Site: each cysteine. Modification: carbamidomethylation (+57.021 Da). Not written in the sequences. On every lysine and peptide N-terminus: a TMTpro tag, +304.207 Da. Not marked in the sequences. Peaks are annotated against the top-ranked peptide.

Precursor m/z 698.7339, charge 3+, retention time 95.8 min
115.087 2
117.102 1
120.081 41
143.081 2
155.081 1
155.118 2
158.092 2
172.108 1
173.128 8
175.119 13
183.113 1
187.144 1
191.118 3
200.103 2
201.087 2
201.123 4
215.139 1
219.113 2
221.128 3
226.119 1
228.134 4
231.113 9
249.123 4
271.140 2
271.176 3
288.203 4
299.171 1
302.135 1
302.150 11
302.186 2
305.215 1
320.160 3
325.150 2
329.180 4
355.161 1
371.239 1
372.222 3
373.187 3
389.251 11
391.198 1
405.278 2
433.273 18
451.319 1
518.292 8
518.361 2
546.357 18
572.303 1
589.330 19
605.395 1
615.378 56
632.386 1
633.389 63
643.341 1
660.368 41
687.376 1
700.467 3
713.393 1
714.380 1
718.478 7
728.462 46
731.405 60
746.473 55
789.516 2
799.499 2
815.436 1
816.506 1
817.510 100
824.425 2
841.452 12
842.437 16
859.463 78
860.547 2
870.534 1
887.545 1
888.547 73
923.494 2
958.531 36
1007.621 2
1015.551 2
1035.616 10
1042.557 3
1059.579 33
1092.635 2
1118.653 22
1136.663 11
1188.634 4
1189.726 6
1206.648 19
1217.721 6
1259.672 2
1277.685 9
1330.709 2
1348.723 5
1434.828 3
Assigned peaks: 115.087 -> int AA-CO; 120.081 -> Imm-F; 143.081 -> int AA; 158.092 -> y1-NH3; 172.108 -> int QA-CO; 173.128 -> int IS-CO; 175.119 -> y1; 183.113 -> int IS-H2O; 187.144 -> int TL-CO; 191.118 -> int AF-CO; 200.103 -> int QA; 201.087 -> int AE; 201.123 -> int IS; 215.139 -> int TL; 219.113 -> int AF; 221.128 -> int FT-CO; 228.134 -> int VQ; 231.113 -> int FT-H2O; 249.123 -> int FT; 271.140 -> int QAA; 271.176 -> y2-NH3; 288.203 -> y2; 299.171 -> int VQA; 302.135 -> int AET; 302.150 -> int AFT-H2O; 305.215 -> cleaved tag; 320.160 -> int AFT; 329.180 -> int TVQ; 371.239 -> y3-H2O; 372.222 -> y3-NH3; 389.251 -> y3; 391.198 -> int AAFT; 405.278 -> a1; 433.273 -> b1; 518.292 -> y4; 518.361 -> a2; 546.357 -> b2; 572.303 -> y5-NH3; 589.330 -> y5; 605.395 -> a3; 615.378 -> b3-H2O; 633.389 -> b3; 643.341 -> y6-NH3; 660.368 -> y6; 713.393 -> y7-H2O; 714.380 -> y7-NH3; 718.478 -> a4; 728.462 -> b4-H2O; 731.405 -> y7; 746.473 -> b4; 789.516 -> a5; 799.499 -> b5-H2O; 817.510 -> b5; 841.452 -> y8-H2O; 842.437 -> y8-NH3; 859.463 -> y8; 860.547 -> a6; 870.534 -> b6-H2O; 888.547 -> b6; 958.531 -> y9; 1007.621 -> a7; 1035.616 -> b7; 1042.557 -> y10-NH3; 1059.579 -> y10; 1118.653 -> b8-H2O; 1136.663 -> b8; 1188.634 -> y11-H2O; 1206.648 -> y11; 1217.721 -> b9-H2O; 1259.672 -> y12-H2O; 1277.685 -> y12; 1330.709 -> y13-H2O; 1348.723 -> y13; 1434.828 -> b11
Candidates:
- QISIAAFTVQAAAETLR | 99%
PTMs: only the fixed ones; Calculated mass: 2093.1805 Da; Explained intensity: 96%; Species: Rattus norvegicus; Order taken from the database: none

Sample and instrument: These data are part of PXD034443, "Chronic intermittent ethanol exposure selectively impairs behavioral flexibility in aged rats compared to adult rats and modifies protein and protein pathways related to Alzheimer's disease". Derived from Rattus norvegicus. Recorded for this sample: material: hippocampus; time: aged (70 weeks old at start); tmt mix: ethanol gavage and water gavage rats; fraction: 15. Peptides were generated by digestion with trypsin. Instrument used: Q Exactive HF.